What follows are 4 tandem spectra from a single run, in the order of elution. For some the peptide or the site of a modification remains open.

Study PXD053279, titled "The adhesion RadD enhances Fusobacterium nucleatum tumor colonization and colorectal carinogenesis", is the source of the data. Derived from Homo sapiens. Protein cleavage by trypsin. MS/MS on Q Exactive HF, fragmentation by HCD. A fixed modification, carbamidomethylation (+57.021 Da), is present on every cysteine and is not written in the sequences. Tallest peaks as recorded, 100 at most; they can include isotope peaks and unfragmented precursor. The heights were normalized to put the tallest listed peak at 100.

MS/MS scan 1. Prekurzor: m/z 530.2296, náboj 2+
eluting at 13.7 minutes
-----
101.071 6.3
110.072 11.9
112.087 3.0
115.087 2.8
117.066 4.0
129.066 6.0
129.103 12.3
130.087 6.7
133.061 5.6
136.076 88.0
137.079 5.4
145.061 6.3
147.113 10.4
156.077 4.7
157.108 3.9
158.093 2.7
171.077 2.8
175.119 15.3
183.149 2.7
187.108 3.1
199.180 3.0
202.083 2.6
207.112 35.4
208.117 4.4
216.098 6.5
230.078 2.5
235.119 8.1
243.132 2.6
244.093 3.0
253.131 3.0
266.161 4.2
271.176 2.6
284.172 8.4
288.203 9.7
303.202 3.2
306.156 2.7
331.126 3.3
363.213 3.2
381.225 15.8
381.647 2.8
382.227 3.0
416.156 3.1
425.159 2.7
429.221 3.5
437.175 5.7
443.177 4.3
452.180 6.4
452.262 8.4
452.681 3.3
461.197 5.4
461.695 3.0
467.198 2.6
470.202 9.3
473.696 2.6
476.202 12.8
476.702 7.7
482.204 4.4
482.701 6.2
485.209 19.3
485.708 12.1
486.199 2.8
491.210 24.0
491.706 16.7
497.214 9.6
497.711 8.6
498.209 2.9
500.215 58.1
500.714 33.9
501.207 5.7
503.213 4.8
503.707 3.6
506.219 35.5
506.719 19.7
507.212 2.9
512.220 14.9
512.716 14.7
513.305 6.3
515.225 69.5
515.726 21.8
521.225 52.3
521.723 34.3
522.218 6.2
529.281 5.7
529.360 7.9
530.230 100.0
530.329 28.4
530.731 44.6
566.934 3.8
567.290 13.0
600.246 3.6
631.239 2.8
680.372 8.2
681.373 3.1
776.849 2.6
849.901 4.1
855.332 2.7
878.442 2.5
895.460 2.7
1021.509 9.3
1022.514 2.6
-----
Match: unknown

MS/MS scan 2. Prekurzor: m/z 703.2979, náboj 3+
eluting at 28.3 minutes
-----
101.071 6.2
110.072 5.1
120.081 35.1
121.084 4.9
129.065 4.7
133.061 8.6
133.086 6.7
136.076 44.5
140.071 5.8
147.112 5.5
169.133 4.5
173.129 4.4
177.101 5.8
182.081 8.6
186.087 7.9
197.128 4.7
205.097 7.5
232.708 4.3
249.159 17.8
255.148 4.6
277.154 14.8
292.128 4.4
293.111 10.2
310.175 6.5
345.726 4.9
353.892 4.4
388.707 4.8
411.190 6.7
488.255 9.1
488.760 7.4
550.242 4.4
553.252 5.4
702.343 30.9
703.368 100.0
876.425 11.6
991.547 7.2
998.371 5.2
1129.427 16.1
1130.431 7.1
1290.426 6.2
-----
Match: unassigned

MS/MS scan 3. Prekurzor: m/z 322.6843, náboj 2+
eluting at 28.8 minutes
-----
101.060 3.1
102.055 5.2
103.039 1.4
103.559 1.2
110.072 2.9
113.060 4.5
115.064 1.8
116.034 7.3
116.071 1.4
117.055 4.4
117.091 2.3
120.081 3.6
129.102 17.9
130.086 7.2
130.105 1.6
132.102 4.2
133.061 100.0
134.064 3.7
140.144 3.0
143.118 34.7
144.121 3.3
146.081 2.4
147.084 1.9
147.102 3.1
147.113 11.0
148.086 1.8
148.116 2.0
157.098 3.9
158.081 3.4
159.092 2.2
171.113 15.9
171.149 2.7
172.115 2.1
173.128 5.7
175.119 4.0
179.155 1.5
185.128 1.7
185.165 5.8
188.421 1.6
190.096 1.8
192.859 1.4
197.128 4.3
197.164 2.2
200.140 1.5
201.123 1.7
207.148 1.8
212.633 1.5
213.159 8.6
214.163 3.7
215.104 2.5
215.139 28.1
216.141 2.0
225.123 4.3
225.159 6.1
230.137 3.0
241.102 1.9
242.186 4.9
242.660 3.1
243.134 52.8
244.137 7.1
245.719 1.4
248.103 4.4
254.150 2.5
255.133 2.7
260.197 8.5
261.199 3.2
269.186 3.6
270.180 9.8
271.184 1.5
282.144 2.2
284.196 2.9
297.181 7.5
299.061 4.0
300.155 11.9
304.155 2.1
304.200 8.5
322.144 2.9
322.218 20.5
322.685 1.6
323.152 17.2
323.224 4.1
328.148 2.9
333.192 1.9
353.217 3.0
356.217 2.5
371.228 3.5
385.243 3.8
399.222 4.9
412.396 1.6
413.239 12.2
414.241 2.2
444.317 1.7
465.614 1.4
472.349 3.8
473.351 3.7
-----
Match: no confident match

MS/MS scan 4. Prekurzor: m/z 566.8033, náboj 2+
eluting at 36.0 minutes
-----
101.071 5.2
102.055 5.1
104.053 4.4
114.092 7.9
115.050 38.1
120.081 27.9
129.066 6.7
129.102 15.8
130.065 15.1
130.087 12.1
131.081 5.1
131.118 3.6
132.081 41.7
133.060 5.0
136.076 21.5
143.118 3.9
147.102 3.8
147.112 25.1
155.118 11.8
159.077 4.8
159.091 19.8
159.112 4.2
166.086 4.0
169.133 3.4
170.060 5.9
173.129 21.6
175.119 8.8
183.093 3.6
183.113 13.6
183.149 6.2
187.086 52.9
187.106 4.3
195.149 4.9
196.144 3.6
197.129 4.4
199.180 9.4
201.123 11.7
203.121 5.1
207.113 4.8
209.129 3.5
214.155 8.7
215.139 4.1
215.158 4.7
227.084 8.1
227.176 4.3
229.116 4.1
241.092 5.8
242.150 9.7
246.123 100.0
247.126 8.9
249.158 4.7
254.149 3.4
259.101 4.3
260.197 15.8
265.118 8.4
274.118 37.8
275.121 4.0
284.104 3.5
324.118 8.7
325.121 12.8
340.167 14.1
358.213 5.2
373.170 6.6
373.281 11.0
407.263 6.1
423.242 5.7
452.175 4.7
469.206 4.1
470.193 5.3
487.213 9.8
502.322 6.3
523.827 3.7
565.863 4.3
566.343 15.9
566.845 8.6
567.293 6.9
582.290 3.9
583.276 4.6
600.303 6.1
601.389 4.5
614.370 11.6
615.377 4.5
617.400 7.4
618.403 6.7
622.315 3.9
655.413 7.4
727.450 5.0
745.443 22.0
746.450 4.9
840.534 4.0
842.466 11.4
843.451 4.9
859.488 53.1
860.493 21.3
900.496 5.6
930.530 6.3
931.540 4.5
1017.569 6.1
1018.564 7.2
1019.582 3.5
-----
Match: SWNGSVEILK
Confidence: confident
Formula: C51H81N13O16; Order taken from the database: S1-W2, G4-S5
What each peak is:
a2: 246.12
y8: 859.49
b2: 274.12
y1: 147.11
y7: 745.44
y8 13C: 860.49
imm W: 159.09
y1-H2O: 129.10
y2: 260.20
y1-NH3: 130.09
y8-NH3: 842.47
y3: 373.28
a2 13C: 247.13
int GSVE: 373.17
y4: 502.32
int NGS-H2O: 241.09
imm E: 102.06
y7 13C: 746.45
y5: 601.39
int NGS: 259.10
b2 13C: 275.12